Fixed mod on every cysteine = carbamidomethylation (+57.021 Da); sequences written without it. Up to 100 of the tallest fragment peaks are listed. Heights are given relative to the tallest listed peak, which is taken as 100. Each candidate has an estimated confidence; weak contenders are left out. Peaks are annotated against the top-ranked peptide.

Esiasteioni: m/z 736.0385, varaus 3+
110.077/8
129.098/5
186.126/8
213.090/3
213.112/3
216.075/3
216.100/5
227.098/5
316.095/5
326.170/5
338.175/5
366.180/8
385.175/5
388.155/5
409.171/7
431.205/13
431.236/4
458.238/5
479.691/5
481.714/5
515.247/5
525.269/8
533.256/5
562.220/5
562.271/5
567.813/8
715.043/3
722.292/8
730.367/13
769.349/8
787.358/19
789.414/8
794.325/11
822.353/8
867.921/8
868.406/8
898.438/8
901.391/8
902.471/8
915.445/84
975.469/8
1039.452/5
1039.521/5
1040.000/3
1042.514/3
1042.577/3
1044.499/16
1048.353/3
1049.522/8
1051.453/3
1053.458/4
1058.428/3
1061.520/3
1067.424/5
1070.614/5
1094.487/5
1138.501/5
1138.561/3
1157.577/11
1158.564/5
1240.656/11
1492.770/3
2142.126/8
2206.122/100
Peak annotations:
ion	m/z
y5+	533.256
y8+ +PER	915.445
y8++	458.238
y9+ +E	1044.499
y10+ +I	1157.577
y15++	867.921
y17++ +NT	975.469
y18++ +K	1039.521
b3++ +KKN	186.126
b7+	789.414
b9+ +LM(+15.99)	1049.522
b9++	525.269
y5-H2O+	515.247
y8-NH3+	898.438
prec-NH3+++	730.367
prec+	2206.122
Potential peptides:
#1 KKNTSTELM(+15.99)IEPERPSSDK	99%
Mods: oxidation on M9
Backbone bonds with an ion: 9 of 18
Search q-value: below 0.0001
Neutral mass: 2205.094 Da
Stretches of unproven order: S5-E7, L8-M9, P12-R14, P15-K19

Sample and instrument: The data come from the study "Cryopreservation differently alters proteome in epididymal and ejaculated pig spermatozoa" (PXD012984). Species of origin: Sus scrofa domesticus. Sample details: material: spermatozoa. enzyme=trypsin. The measurements were made on TripleTOF 5600.